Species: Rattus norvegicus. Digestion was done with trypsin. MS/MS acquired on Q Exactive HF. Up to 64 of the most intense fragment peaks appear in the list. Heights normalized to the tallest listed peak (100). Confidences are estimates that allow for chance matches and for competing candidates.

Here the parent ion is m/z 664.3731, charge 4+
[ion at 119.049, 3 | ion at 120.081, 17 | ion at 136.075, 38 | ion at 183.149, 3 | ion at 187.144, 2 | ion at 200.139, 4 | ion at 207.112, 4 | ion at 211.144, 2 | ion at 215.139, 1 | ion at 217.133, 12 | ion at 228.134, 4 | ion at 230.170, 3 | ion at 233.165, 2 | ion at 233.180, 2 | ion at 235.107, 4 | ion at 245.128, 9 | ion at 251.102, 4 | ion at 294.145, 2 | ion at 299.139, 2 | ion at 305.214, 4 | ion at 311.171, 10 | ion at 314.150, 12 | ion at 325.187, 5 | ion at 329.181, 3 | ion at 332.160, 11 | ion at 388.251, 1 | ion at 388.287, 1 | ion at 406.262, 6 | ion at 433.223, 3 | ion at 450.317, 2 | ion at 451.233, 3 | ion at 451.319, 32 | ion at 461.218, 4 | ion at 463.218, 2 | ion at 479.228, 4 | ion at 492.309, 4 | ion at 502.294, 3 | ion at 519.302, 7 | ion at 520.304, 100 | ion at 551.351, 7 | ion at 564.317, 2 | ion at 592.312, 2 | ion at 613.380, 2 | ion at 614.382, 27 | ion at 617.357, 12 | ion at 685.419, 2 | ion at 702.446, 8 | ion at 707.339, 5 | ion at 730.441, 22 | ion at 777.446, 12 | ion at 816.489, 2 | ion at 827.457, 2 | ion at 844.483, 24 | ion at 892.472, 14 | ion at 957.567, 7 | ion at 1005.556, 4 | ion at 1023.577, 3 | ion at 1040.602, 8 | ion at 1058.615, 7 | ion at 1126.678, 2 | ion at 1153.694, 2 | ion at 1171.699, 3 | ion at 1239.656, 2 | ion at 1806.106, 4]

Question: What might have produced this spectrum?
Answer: {"(tmtpro)-TNPLNITLPFSFIDYYK(tmtpro)": "99%"}

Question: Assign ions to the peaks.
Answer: imm F (120.081), imm Y (136.075), internal PL-CO (183.149), internal IT-CO (187.144), internal LN-CO (200.139), internal FS-CO (207.112), internal PL (211.144), internal IT (215.139), internal PF-CO (217.133), internal LN (228.134), internal FS (235.107), internal PF (245.128), tag ion (305.214), internal NIT-H2O (311.171), internal PFS-H2O (314.150), internal NPL (325.187), internal NIT (329.181), internal PFS (332.160), b1 (406.262), y1 (451.319), internal SFID (463.218), internal PFSF (479.228), a2 (492.309), b2-H2O (502.294), b2 (520.304), internal PFSFI (592.312), y2 (614.382), b3 (617.357), a4 (702.446), internal PFSFID (707.339), b4 (730.441), y3 (777.446), a5 (816.489), b5-NH3 (827.457), b5 (844.483), y4 (892.472), b6 (957.567), y5 (1005.556), b7-H2O (1040.602), b7 (1058.615), b8-H2O (1153.694), b8 (1171.699), y7 (1239.656)

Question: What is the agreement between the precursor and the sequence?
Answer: Taking 664.3736 as the calculated m/z, the error equals -0.7 ppm.